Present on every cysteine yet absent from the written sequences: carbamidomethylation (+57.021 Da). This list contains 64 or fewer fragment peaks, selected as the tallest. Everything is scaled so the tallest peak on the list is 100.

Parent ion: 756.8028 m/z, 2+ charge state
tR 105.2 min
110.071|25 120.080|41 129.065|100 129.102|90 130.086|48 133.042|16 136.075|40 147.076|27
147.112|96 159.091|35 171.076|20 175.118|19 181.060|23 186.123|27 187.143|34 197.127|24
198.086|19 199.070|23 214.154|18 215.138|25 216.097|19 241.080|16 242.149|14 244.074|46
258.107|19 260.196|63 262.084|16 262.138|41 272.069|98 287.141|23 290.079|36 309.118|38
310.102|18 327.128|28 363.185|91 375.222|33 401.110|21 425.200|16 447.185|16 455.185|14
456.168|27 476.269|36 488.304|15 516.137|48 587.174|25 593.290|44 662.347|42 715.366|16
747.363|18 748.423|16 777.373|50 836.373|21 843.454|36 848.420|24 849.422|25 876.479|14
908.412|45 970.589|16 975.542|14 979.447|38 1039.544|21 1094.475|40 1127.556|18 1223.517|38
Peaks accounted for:
- y1-H2O, 129.102
- y1-NH3, 130.086
- Imm-C(cam), 133.042
- y1, 147.112
- Imm-W, 159.091
- internal IT-CO, 187.143
- internal IT-H2O, 197.127
- internal IT, 215.138
- a2, 262.084
- y2, 262.138
- b2-H2O, 272.069
- b2, 290.079
- y3, 363.185
- b3-H2O, 401.110
- y4, 476.269
- b4-H2O, 516.137
- b5-H2O, 587.174
- y5, 662.347
- y6, 777.373
- y7, 908.412
- y8, 979.447
- y9, 1094.475
- y10, 1223.517
Best match: ECEDAMDWITDK
Match probability: 0.99
Molecular formula: C62H93N15O25S2; Calculated monoisotopic mass: 1511.5908 Da; Cleavages seen: 10 of 11; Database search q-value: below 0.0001; From protein: Spectrin alpha chain, non-erythrocytic 1 (SPTAN1, A0A671Y1K4); Species: Sparus aurata

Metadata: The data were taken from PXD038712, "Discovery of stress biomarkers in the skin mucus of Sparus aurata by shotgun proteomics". The biological material was derived from Sparus aurata. Experimental condition: material: skin mucus; treatment: repeated net-handling. Proteins were digested with trypsin. Analysis was carried out on Q Exactive.